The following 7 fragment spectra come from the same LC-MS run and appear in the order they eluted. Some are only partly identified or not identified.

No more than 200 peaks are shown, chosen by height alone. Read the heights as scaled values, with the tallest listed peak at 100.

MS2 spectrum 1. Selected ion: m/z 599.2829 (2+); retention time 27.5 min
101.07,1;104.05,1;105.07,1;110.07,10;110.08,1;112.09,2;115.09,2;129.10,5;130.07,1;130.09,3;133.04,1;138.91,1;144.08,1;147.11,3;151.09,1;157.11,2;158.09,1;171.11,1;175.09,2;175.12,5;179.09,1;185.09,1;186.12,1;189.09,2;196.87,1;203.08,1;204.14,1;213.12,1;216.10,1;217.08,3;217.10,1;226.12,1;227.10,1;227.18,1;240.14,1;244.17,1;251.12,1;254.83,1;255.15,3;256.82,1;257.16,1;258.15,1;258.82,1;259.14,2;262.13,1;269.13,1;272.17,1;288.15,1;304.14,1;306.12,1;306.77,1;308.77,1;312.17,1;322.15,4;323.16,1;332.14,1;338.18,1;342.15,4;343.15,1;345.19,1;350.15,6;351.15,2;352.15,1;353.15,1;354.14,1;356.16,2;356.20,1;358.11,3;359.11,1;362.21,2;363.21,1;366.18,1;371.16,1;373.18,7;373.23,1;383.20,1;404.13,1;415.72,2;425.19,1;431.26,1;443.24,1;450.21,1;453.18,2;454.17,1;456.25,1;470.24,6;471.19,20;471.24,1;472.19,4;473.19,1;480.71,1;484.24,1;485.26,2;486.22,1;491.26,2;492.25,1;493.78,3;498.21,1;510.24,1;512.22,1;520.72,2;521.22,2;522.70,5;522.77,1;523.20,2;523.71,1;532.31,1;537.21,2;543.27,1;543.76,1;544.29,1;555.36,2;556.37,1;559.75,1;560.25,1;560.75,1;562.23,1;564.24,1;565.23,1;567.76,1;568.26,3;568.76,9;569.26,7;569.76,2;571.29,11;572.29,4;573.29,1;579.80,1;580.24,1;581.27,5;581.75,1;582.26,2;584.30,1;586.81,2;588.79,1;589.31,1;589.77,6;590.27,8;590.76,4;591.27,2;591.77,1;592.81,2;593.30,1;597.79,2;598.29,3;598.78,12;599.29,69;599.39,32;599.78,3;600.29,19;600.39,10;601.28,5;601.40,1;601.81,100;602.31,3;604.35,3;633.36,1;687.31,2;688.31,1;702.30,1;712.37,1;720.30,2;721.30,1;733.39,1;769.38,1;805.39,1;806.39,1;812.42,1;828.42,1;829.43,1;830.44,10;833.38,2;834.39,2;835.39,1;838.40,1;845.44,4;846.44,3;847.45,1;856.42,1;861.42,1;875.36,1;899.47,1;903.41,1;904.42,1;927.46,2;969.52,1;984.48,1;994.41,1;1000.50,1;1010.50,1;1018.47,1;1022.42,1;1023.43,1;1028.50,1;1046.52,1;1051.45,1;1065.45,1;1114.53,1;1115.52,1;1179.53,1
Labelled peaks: no ion series assigned
Best match: no peptide assigned

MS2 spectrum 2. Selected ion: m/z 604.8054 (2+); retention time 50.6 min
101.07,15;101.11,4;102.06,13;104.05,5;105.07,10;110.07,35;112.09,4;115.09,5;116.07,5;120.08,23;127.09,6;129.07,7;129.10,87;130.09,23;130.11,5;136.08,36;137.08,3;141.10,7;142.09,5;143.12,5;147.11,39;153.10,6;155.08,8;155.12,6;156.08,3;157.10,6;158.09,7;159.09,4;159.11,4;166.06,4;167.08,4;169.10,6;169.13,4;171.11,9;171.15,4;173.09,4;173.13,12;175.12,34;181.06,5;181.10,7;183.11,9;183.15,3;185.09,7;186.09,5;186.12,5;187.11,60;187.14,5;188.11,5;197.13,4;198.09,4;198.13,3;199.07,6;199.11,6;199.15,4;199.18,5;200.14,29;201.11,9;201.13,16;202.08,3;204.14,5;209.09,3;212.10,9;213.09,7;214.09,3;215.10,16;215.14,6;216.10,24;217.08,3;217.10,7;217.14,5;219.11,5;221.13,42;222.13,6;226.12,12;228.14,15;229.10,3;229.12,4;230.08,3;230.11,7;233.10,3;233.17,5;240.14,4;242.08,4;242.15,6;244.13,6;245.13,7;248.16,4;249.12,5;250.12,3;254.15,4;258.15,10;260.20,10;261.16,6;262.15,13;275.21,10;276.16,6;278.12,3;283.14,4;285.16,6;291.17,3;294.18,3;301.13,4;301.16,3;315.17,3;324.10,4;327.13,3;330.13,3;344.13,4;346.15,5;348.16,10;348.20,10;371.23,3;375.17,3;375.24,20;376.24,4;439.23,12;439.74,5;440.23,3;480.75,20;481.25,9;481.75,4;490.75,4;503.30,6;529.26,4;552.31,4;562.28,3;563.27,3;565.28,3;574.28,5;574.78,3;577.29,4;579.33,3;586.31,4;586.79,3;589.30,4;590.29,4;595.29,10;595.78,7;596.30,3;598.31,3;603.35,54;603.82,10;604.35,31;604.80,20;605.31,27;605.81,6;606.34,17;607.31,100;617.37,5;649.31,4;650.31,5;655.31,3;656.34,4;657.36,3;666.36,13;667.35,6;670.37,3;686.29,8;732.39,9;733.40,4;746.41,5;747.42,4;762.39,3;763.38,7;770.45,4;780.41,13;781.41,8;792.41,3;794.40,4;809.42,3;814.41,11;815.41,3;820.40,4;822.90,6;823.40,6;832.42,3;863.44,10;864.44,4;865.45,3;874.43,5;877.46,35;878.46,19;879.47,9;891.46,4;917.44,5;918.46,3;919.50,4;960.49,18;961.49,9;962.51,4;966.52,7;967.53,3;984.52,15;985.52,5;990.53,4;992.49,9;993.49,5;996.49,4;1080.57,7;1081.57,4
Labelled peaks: 101.11 immonium K | 104.05 immonium M | 120.08 immonium F | 129.10 y1-H2O | 130.09 y1-NH3 | 130.11 y1-H2O isotope | 147.11 y1 | 221.13 a2 | 222.13 a2 isotope | 249.12 b2 | 275.21 y2 | 480.75 y9²⁺ | 481.25 y9²⁺ isotope | 481.75 y9²⁺ 2nd isotope | 617.37 y6 | 732.39 y7 | 733.40 y7 isotope | 863.44 y8 | 864.44 y8 isotope | 865.45 y8 2nd isotope | 960.49 y9 | 961.49 y9 isotope
Best match: TFPMDGGIDKK, probability 0.95
Likely also present: KNSVIDIYEK (2+, m/z 604.83): 276.16 y2 | 657.36 b6 | 770.45 b7 | 966.52 y8 | 1080.57 y9

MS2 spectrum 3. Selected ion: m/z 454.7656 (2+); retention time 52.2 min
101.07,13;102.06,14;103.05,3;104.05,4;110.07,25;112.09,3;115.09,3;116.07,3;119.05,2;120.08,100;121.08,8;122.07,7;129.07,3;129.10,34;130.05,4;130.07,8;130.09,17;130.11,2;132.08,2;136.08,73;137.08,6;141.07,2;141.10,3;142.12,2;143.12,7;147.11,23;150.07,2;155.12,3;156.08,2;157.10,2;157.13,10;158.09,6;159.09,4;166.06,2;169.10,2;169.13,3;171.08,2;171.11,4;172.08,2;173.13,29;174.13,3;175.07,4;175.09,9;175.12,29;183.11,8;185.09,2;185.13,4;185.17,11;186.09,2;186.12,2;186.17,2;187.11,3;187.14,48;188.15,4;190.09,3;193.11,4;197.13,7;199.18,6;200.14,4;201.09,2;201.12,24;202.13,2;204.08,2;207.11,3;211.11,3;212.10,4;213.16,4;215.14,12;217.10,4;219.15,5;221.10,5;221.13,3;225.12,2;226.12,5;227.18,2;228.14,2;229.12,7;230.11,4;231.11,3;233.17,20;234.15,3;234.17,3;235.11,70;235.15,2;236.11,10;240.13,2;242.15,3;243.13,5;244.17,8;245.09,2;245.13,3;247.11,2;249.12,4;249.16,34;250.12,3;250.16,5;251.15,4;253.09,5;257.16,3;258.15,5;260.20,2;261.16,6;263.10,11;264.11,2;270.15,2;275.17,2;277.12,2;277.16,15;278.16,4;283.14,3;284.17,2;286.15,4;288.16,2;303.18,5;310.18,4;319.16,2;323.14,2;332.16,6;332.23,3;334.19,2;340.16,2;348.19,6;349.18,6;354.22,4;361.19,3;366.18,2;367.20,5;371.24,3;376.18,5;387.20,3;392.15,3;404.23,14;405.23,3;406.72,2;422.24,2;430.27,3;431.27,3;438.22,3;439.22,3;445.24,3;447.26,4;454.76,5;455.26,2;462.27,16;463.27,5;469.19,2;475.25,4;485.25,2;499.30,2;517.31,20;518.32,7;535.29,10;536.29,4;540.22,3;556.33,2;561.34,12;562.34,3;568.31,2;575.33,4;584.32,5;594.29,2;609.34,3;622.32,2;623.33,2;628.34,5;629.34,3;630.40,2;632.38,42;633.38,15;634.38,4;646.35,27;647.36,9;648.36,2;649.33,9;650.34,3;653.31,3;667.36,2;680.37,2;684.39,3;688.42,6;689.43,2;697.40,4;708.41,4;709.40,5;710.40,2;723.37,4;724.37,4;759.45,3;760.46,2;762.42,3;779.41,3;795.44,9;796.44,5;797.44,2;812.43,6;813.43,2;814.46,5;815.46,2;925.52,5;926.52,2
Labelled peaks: 112.09 immonium R-NH3 | 136.08 immonium Y | 137.08 immonium Y isotope | 158.09 y1-NH3 | 175.12 y1 | 245.13 y2-NH3 | 249.16 a2 | 250.16 a2 isotope | 270.15 internal-ISS-H2O | 277.16 b2 | 278.16 b2 isotope | 288.16 internal-ISS | 332.16 y3-NH3 | 348.19 b3 | 349.18 y3 | 445.24 y4-NH3 | 447.26 b4 | 462.27 y4 | 561.34 y5 | 562.34 y5 isotope | 632.38 y6 | 633.38 y6 isotope | 634.38 y6 2nd isotope | 795.44 y7 | 796.44 y7 isotope | 797.44 y7 2nd isotope
Best match: LYAVISSR, probability 0.90
Likely also present: FLNPAGYK (2+, m/z 455.25): 147.11 y1 | 261.16 b2 | 310.18 y2 | 367.20 y3 | 535.29 y5 | 649.33 y6 | 762.42 y7

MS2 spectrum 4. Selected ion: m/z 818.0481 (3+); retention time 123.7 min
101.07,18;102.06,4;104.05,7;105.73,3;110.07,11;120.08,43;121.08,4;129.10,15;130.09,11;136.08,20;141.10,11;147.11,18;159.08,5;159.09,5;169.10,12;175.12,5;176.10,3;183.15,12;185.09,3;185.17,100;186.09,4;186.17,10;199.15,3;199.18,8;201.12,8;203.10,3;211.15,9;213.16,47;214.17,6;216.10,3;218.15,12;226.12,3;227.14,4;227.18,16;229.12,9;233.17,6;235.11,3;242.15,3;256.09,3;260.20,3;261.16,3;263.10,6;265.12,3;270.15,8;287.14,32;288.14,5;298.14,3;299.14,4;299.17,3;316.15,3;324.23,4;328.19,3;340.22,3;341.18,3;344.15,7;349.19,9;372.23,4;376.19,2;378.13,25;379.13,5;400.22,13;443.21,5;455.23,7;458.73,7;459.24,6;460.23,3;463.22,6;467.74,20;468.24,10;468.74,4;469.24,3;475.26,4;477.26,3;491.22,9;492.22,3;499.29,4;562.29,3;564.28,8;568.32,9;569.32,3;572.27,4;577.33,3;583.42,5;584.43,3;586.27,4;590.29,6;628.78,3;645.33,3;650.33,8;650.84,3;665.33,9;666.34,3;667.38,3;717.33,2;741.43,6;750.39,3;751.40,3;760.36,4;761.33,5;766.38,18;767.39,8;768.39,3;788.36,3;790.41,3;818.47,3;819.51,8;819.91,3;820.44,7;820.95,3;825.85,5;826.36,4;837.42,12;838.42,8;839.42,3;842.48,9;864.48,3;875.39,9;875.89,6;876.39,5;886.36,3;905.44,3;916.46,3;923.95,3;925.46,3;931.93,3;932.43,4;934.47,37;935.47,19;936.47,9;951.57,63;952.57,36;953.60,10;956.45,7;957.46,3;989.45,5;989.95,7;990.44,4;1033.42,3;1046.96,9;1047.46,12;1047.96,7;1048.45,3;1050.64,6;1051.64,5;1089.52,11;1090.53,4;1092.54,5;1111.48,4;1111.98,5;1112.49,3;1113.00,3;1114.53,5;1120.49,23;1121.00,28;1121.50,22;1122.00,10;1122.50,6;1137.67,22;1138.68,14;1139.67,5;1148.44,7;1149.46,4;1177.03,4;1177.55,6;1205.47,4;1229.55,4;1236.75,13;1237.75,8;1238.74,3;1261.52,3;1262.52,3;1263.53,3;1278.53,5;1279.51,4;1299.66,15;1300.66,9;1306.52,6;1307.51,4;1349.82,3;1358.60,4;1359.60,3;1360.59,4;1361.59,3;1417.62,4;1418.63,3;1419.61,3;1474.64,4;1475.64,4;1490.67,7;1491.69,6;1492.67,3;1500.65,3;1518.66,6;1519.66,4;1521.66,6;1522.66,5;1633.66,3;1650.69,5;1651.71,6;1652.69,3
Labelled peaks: no ion series assigned
Best match: unidentified

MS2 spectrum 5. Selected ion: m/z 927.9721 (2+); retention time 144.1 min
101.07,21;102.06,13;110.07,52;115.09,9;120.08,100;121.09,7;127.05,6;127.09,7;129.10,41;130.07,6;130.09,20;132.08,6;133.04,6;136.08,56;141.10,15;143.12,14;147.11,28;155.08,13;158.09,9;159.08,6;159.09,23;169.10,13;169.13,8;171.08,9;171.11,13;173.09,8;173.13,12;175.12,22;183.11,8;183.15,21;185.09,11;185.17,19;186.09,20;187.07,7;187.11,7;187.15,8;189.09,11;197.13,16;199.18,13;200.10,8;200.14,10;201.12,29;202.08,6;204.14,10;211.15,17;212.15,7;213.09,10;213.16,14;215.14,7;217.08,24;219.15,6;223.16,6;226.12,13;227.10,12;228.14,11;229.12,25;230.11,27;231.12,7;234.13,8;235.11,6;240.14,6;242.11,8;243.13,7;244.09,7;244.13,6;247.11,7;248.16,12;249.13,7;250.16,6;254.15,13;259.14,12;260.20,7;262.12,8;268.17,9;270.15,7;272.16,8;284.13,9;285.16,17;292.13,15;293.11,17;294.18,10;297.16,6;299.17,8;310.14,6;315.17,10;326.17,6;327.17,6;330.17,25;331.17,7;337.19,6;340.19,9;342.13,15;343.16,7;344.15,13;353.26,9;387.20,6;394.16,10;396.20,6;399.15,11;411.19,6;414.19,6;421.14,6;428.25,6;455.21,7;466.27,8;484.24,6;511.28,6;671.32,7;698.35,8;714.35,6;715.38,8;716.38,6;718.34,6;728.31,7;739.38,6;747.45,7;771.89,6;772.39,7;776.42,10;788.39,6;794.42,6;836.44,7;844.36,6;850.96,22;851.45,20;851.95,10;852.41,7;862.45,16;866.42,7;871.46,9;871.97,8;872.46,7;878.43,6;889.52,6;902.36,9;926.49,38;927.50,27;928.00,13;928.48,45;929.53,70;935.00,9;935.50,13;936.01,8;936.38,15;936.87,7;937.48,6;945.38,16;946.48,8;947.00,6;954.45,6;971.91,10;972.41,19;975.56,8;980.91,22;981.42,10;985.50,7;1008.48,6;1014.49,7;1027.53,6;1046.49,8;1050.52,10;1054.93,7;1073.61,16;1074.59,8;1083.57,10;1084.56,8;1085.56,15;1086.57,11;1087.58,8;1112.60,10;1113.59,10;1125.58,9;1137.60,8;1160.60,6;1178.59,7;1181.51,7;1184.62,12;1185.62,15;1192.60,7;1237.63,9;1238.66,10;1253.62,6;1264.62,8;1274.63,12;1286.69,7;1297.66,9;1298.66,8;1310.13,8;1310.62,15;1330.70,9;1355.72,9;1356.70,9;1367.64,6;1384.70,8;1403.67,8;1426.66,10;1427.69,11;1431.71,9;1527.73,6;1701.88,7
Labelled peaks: 102.06 immonium E | 120.08 immonium F | 121.09 immonium F isotope | 129.10 y1-H2O | 130.09 y1-NH3 | 133.04 immonium C(cam) | 147.11 y1 | 189.09 a2 | 217.08 b2 | 260.20 y2 | 330.17 b3 | 331.17 b3 isotope | 776.42 y7 | 889.52 y8 | 1297.66 y11 | 1298.66 y11 isotope | 1403.67 b12-H2O
Best match: TDIVEC(cam)TFLNLDSSIK, probability 0.60

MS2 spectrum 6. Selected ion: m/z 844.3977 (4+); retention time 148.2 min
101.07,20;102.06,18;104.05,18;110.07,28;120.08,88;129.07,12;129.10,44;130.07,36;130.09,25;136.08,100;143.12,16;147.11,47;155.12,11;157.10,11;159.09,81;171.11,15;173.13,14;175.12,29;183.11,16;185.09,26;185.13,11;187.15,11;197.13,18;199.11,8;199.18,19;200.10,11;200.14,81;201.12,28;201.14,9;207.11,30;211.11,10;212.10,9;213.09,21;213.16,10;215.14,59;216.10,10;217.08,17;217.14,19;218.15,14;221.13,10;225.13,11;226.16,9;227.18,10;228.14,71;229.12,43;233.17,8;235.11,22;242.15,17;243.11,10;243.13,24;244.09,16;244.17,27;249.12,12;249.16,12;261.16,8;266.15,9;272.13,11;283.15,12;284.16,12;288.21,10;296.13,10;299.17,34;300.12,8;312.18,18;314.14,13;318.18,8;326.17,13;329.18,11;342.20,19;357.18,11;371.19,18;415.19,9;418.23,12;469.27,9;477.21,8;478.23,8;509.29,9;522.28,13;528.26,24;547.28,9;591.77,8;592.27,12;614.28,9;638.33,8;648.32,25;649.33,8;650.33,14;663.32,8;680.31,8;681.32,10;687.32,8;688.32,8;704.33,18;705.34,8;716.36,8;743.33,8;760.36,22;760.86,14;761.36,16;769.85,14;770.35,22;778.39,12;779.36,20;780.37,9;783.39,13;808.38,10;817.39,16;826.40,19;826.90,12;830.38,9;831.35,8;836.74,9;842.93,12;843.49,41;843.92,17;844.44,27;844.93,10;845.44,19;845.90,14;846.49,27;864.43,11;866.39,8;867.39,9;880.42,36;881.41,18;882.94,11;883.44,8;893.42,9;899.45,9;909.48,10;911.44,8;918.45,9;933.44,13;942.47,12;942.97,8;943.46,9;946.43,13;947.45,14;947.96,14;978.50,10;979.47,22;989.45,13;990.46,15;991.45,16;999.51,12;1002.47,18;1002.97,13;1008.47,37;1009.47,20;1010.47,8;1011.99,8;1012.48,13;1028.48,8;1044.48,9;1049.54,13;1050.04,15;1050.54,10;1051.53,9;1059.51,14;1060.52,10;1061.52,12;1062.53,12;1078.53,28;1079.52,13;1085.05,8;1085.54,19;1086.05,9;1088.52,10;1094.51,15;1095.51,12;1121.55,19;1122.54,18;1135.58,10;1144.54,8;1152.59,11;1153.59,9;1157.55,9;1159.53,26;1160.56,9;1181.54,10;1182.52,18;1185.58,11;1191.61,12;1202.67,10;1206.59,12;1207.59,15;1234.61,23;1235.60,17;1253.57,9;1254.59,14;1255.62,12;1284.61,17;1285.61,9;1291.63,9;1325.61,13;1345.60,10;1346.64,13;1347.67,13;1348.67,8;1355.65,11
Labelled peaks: no ion series assigned
Best match: no peptide assigned
Some peaks fit a peptide that may have been co-isolated: NIAAGNYPSWTAYIQTMTEAEAK (3+, m/z 844.07): 147.11 y1 | 218.15 y2 | 228.14 b2 | 299.17 b3 | 418.23 y4 | 547.28 y5 | 648.32 y6 | 704.33 b7 | 779.36 y7 | 1008.47 y9 | 1121.55 y10 | 1284.61 y11 | 1355.65 y12

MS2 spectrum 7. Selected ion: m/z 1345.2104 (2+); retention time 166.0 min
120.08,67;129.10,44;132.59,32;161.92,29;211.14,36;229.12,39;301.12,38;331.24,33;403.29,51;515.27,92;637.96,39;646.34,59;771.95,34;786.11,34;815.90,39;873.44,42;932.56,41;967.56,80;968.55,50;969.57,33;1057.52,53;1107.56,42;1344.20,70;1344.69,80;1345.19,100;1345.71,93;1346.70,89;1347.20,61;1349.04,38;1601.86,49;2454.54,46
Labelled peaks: no ion series assigned
Best match: unknown

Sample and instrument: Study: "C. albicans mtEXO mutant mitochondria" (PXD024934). The sample was taken from Candida albicans. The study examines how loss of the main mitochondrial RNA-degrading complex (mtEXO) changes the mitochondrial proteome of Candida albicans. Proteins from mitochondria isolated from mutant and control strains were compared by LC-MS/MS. Sample details: material: isolated mitochondria; extract: FASP trypsin digest. The proteins underwent trypsin digestion. Instrument: LTQ Orbitrap Elite, HCD.